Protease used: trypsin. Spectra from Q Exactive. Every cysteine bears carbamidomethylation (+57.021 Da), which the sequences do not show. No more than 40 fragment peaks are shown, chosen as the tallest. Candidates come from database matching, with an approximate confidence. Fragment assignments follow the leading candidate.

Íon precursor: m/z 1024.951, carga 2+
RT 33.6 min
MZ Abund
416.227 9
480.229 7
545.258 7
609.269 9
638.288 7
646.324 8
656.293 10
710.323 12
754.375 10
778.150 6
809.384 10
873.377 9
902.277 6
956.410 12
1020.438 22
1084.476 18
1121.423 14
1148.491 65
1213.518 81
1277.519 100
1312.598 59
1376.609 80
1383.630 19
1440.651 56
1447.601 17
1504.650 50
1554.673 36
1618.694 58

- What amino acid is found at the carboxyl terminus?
  Arginine [R].

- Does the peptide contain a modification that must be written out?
  Yes. The peptide carries the following: oxidation on M11 and oxidation on M15.

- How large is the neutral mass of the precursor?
  2047.887 Da, which is the difference m/z − 1.00728 multiplied by 2.

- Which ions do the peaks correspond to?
  1277.519 (y10), 1213.518 (y10-CH4SO), 1376.609 (y11), 1148.491 (y9), 1312.598 (y11-CH4SO), 1618.694 (y14), 1440.651 (b13), 1504.650 (y13), 1020.438 (y8), 1383.630 (y12-CH4SO), 1084.476 (y9-CH4SO), 1447.601 (y12), 710.323 (y6), 656.293 (b7-NH3), 754.375 (b8-H2O), 809.384 (y7-CH4SO), 873.377 (y7), 416.227 (y4-CH4SO), 609.269 (y5), 646.324 (y6-CH4SO), 545.258 (b5), 480.229 (y4)

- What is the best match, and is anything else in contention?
  1) DTTLNGAVEQM(+15.99)YTEM(+15.99)ASR - 0.99

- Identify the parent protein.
  Large ribosomal subunit protein eL20y (RPL18AB, P51418), residues 98 to 115; number of other genes with the same peptide: 5.

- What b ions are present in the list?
  b5 and b13.

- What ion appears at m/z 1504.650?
  At m/z 1504.650: y13, corresponding to the last 13 residues (GAVEQMYTEMASR), charge 1+.